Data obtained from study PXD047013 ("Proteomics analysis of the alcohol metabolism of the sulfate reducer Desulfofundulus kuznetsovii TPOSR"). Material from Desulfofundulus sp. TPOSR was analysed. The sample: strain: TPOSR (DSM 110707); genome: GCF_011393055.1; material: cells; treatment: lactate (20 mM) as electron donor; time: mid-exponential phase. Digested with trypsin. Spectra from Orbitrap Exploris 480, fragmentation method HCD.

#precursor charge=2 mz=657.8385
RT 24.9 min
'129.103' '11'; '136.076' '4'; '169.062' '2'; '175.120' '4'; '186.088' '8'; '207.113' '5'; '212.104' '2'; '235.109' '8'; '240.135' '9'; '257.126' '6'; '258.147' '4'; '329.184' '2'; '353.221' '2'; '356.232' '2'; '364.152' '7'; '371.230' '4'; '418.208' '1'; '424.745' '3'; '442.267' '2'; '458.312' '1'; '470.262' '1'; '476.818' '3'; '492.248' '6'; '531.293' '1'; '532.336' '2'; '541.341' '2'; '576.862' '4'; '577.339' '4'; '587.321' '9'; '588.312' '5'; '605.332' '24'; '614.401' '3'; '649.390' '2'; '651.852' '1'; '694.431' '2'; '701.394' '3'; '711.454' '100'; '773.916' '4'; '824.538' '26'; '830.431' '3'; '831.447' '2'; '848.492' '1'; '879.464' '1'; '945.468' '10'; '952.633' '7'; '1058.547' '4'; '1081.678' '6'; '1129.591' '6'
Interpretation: GQAIDELGIQDR, 99%
Formula: C54H91N17O21 | Error: +3.7 ppm | Matched intensity: 16% | Bonds covered: 8 of 11 | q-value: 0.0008 | Neutral mass: 1313.662 Da
Peak identities:
'129.103' '11' (?); '136.076' '4' (?); '169.062' '2' (b2-NH3); '175.120' '4' (y1); '186.088' '8' (b2); '207.113' '5' (?); '212.104' '2' (?); '235.109' '8' (?); '240.135' '9' (?); '257.126' '6' (b3); '258.147' '4' (?); '329.184' '2' (?); '353.221' '2' (?); '356.232' '2' (?); '364.152' '7' (?); '371.230' '4' (?); '418.208' '1' (y3); '424.745' '3' (?); '442.267' '2' (?); '458.312' '1' (?); '470.262' '1' (?); '476.818' '3' (?); '492.248' '6' (?); '531.293' '1' (y4); '532.336' '2' (?); '541.341' '2' (?); '576.862' '4' (?); '577.339' '4' (?); '587.321' '9' (?); '588.312' '5' (y5); '605.332' '24' (?); '614.401' '3' (?); '649.390' '2' (?); '651.852' '1' (?); '694.431' '2' (?); '701.394' '3' (y6); '711.454' '100' (?); '773.916' '4' (?); '824.538' '26' (?); '830.431' '3' (?); '831.447' '2' (?); '848.492' '1' (?); '879.464' '1' (b9-H2O); '945.468' '10' (y8); '952.633' '7' (?); '1058.547' '4' (y9); '1081.678' '6' (?); '1129.591' '6' (y10)